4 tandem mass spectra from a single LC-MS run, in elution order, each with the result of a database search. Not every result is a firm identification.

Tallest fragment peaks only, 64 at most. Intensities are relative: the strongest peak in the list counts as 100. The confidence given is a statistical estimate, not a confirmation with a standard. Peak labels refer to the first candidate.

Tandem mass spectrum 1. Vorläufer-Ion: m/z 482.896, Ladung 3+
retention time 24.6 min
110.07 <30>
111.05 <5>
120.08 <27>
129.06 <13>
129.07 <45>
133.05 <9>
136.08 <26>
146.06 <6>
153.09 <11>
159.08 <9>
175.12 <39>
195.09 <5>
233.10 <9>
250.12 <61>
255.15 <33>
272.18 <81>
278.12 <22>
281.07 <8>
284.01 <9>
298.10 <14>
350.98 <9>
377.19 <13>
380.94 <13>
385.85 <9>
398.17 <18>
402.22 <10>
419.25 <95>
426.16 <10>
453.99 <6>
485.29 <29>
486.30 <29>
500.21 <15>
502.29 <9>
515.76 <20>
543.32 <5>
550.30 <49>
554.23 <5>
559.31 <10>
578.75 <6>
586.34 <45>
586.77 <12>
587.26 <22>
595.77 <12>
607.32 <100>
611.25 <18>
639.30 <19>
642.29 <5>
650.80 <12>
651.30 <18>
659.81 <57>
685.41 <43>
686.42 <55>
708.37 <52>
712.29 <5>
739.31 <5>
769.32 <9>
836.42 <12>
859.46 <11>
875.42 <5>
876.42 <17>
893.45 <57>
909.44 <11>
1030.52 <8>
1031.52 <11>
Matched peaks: no assignments
Possible identities: unassigned
Neutral mass: 1445.666 Da

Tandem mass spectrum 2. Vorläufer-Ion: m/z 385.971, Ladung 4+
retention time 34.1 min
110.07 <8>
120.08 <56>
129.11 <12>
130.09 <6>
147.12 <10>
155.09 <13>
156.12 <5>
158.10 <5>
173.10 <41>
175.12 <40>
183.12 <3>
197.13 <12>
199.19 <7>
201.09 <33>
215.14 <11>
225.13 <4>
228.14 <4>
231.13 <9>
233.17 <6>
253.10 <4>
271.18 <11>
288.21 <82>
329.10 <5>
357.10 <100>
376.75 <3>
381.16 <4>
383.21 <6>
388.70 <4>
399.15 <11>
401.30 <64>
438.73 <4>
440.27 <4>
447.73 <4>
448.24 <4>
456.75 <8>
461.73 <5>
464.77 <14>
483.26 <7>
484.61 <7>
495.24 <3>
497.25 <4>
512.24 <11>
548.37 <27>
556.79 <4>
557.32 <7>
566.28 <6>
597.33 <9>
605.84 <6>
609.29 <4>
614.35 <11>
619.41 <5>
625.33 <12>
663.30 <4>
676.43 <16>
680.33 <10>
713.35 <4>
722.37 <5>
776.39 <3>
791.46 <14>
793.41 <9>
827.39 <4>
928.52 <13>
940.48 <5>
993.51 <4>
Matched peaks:
993.51,b9
110.07,Imm-H
120.08,Imm-F
Possible identities:
  LSKQRHDGAFLIR [tentative]
Neutral mass: 1539.855 Da

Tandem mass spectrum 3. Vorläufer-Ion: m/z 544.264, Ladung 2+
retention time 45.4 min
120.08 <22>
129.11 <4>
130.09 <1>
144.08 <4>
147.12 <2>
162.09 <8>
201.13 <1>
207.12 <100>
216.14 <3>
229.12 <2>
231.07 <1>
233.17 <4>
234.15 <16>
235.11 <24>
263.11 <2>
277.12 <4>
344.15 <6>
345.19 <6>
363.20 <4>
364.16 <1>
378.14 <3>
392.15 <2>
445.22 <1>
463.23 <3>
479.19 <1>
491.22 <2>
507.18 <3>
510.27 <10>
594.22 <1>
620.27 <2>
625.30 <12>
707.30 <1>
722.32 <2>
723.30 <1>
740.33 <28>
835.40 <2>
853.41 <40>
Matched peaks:
835.40,y7-H2O
120.08,Imm-F
Possible identities:
  SFIDVYQ(+0.98)SK [tentative]
Neutral mass: 1086.513 Da

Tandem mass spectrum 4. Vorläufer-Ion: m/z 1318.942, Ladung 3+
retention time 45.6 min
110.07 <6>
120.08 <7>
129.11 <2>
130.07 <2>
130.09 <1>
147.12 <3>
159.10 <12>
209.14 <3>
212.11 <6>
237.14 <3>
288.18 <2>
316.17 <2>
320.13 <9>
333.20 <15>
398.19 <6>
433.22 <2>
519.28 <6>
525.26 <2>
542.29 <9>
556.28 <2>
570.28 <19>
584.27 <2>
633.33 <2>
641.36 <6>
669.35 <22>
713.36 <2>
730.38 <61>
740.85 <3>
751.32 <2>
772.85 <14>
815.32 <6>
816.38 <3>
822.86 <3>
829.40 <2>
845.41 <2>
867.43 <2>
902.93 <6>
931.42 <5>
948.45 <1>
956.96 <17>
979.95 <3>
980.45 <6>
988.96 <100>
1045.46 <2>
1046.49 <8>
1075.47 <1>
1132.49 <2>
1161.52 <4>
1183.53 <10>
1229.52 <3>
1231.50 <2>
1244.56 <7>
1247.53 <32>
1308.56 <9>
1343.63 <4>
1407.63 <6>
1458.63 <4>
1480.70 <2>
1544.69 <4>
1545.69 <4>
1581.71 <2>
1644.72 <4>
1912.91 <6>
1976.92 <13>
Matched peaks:
1046.49,y8
1045.46,b9-H2O
1976.92,b17-NH3
988.96,b17-NH3²⁺
110.07,Imm-H
120.08,Imm-F
Possible identities:
  ALFDFDPQEDGELGFRRGDFIHVMDNSDPNWWK with an M+1 precursor [tentative]
Neutral mass: 3953.804 Da (M+1 peak)

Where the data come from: The material is from Homo sapiens. Spectra were acquired by HCD fragmentation.